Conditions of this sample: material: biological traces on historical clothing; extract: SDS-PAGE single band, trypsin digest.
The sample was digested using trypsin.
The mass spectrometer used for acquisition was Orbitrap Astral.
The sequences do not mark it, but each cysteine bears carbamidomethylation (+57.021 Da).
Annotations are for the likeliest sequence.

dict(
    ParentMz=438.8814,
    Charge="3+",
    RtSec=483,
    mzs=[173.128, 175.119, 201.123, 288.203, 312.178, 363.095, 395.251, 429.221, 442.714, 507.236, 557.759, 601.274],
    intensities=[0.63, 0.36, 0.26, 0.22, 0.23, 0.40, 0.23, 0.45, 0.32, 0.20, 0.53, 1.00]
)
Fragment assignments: 175.119 y1; 312.178 y2; 442.714 y7 2+; 507.236 y8 2+; 557.759 y9 2+; 601.274 y10 2+; 201.123 b2; 173.128 a2
Proposed peptide: LSTEEEADKHR
Assignment confidence: very high, 99%
Close rivals: -
Mods: none; Molecular formula: C53H87N17O22; Precursor mass error: +0.9 ppm; Backbone bonds with an ion: 6 of 10